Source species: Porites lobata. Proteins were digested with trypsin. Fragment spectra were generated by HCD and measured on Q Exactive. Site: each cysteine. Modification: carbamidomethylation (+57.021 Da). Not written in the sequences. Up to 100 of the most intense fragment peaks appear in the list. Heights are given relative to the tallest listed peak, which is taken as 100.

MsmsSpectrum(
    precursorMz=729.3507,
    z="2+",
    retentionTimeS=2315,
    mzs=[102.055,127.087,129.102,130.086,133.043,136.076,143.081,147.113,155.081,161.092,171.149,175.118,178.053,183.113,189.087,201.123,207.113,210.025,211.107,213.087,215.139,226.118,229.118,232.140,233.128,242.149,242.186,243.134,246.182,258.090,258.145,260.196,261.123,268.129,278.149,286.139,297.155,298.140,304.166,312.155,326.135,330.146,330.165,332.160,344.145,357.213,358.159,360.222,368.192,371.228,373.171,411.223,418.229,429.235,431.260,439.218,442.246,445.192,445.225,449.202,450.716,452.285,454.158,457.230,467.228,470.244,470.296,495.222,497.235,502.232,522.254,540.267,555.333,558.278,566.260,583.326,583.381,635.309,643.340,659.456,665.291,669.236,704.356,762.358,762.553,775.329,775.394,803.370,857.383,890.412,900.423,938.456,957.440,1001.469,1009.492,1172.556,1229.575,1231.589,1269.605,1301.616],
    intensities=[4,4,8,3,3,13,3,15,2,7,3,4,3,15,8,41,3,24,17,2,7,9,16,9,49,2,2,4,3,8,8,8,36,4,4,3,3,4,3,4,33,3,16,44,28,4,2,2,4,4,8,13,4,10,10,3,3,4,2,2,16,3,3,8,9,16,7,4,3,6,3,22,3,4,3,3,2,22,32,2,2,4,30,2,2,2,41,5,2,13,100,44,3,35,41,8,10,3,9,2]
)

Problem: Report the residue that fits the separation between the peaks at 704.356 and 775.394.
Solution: Observed 71.038, residue mass 71.037, matched to alanine (A).

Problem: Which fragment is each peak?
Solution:
147.113 → y1
246.182 → y2
360.222 → y3
431.260 → y4
704.356 → y7
775.394 → y8
938.456 → y9
1009.492 → y10
1172.556 → y11
1269.605 → y12
635.309 → y12++
189.087 → b2
286.139 → b3
449.202 → b4
129.102 → y1-H2O
130.086 → y1-NH3
268.129 → b3-H2O
502.232 → b5-H2O
665.291 → b6-H2O
161.092 → a2
258.145 → a3
332.160 → internal-PYA
495.222 → internal-PYAY
566.260 → internal-PYAYA
136.076 → imm. Y

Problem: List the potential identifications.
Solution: TSPYAYAGTDANVK, almost certain, 99%

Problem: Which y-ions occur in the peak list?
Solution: y1, y2, y3, y4, y7, y8, y9, y10, y11 and y12.

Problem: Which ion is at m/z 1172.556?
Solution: Assignment for m/z 1172.556: y11, i.e. the last 11 residues (YAYAGTDANVK), charge 1+.

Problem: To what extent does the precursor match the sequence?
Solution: The m/z calculates to 729.3490, so the error is +2.3 ppm.